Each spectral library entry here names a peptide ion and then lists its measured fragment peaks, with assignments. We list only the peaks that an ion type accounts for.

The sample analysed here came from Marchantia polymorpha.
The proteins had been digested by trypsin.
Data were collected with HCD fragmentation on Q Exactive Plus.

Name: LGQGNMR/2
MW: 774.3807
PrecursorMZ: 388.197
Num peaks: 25
101.071 17 Q immonium
112.087 2 R-NH3 immonium
143.118 9 a2
158.092 2 y1-NH3
171.112 17 b2
172.072 1 internal GN
175.119 16 y1
186.087 5 internal GQ
271.175 2 a3
289.133 2 y2-NH3
299.171 2 b3
300.129 2 internal QGN
303.145 3 y5²⁺
306.158 6 y2
323.141 2 y6-NH3²⁺
379.193 1 p-H2O²⁺
379.685 1 p-NH3²⁺
403.174 2 y3-NH3
420.201 4 y3
460.194 3 y4-NH3
477.223 44 y4
588.255 13 y5-NH3
605.281 31 y5
645.276 18 y6-NH3
662.302 100 y6
Probability: 0.99

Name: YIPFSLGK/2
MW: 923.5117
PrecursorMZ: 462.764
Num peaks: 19
120.081 47 F immonium
129.102 18 y1-H2O
130.086 7 y1-NH3
136.075 100 Y immonium
147.112 14 y1
186.123 8 y2-H2O
204.135 10 y2
249.159 100 a2
277.154 10 b2
314.149 6 internal PFS-H2O
317.217 10 y3
324.689 57 y6²⁺
332.160 17 internal PFS
386.239 2 y4-H2O
404.249 23 y4
445.244 5 internal IPFS
551.317 17 y5
630.361 4 y6-H2O
648.370 86 y6
Probability: 0.99

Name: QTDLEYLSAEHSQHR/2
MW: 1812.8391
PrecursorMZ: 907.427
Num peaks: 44
101.071 3 a1
175.119 17 y1
202.117 3 a2
212.103 4 b2-H2O
213.085 2 b2-NH3
229.118 2 internal DL
230.111 6 b2
243.132 3 internal LE
312.175 6 y2
327.128 7 b3-H2O
328.111 3 b3-NH3
345.140 12 b3
358.158 4 internal DLE
406.195 2 internal LEY
441.196 12 b4-NH3
458.220 4 b4
459.208 3 internal TDLE
476.224 3 y8²⁺
527.268 15 y4
532.762 3 y9²⁺
569.254 9 b5-H2O
570.238 14 b5-NH3
587.263 6 b5
614.300 7 y10²⁺
664.328 18 y5
669.804 2 y11-H2O²⁺
678.810 5 y11²⁺
732.310 4 b6-H2O
733.298 6 b6-NH3
735.358 12 y12²⁺
750.321 5 b6
792.875 7 y13²⁺
793.364 14 y6
863.408 3 b7
864.404 18 y7
898.420 46 p-H2O²⁺
898.916 100 p-NH3²⁺
933.416 4 b8-NH3
934.407 3 y8-NH3
951.438 48 y8
1064.520 26 y9
1227.587 24 y10
1338.611 2 y11-H2O
1356.626 13 y11
Probability: 0.99

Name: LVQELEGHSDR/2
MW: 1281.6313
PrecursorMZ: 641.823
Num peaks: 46
101.071 32 Q immonium
102.055 2 E immonium
110.071 9 H immonium
175.119 32 y1
185.164 100 a2
213.159 36 b2
215.140 2 internal EL-CO
228.134 10 internal VQ
230.113 7 internal QE-CO
240.097 7 internal QE-H2O
243.133 5 internal EL
258.108 23 internal QE
286.132 2 y5²⁺
290.146 5 y2
323.207 2 b3-H2O
341.218 23 b3
353.180 2 internal QEL-H2O
357.176 8 internal VQE
371.191 10 internal QEL
377.177 21 y3
407.193 7 y7²⁺
442.264 3 a4
462.709 6 y8-H2O²⁺
470.261 16 b4
500.235 3 internal QELE
514.236 14 y4
526.740 64 y9-H2O²⁺
527.233 95 y9-NH3²⁺
535.746 35 y9²⁺
554.232 2 y5-NH3
555.350 2 a5
571.257 60 y5
576.274 2 y10-H2O²⁺
583.347 5 b5
585.279 17 y10²⁺
632.813 7 p-H2O²⁺
682.286 5 y6-H2O
700.299 56 y6
813.382 53 y7
924.411 9 y8-H2O
942.425 65 y8
1052.466 9 y9-H2O
1053.458 22 y9-NH3
1070.483 76 y9
1108.516 4 b10
1169.541 5 y10
Probability: 0.99

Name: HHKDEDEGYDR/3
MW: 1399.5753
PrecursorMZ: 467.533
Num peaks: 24
102.055 15 E immonium
110.072 100 H immonium
112.087 7 R-NH3 immonium
136.076 10 Y immonium
138.067 4 b2²⁺
158.092 6 y1-NH3
175.119 57 y1
259.628 12 b4²⁺
275.125 17 b2
290.145 11 y2
315.143 8 b5-H2O²⁺
324.149 5 b5²⁺
372.656 5 b6-H2O²⁺
381.658 21 b6²⁺
453.209 13 y3
510.231 52 y4
563.738 9 y9²⁺
621.263 13 y5-H2O
632.267 17 y10²⁺
639.267 21 y5
647.289 7 b5
754.300 10 y6
883.343 9 y7
998.374 9 y8
Probability: 0.99